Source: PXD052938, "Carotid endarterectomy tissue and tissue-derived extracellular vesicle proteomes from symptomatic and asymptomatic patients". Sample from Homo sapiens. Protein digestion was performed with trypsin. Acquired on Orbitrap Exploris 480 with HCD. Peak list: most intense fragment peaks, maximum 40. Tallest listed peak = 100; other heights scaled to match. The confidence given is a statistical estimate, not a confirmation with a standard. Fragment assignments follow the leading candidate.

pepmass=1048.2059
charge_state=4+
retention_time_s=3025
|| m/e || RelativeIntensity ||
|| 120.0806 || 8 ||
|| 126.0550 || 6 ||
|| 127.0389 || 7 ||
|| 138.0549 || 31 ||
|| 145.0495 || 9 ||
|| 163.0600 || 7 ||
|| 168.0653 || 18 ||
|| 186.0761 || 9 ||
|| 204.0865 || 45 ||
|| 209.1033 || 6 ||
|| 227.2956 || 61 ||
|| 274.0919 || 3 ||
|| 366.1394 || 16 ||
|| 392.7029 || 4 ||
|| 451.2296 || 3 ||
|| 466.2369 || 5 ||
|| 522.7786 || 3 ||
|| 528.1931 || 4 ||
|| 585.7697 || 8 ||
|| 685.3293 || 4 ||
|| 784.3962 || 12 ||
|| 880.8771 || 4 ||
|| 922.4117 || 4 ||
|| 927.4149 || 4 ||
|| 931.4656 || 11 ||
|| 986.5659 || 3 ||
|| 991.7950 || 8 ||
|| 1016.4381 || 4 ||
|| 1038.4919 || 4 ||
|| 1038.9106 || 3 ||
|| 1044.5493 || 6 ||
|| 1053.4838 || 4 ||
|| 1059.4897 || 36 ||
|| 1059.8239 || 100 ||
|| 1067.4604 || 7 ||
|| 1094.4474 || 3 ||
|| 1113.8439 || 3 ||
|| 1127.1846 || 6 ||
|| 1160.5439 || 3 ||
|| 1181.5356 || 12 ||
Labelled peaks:
ion	m/z
y10^2	585.7697
b2	209.1033
b4	451.2296
b6	685.3293
b7	784.3962
b7^2	392.7029
b8	931.4656
b8^2	466.2369
b9	1044.5493
b9^2	522.7786
HexNAc fragment oxonium	138.0549
HexNAc-2H2O oxonium	168.0653
HexNAc-H2O oxonium	186.0761
HexNAc oxonium	204.0865
HexHexNAc oxonium	366.1394
Hex2HexNAc oxonium	528.1931
Y0^3	991.7950
Y1^3	1059.4897
Y2^3	1127.1846
F immonium	120.0806
Y1^3 M+1	1059.8239
Ranked matches:
#1 HAELSFVFLTDGVTGN[Glycan:HexNAc2Hex5]DSLHESAHSM[Oxidation]R, probability 90%
PTMs: an N-glycan of composition HexNAc2Hex5 on N16 and oxidation on M26 | Theoretical neutral mass: 4188.7952 Da | Error: -0.2 ppm | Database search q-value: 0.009 | Organism: Homo sapiens | Measured neutral mass: 4188.794 Da | Order not fixed by the main ion series: H1-A2, E3-L4, S5-F6, T10-D17, S18-R27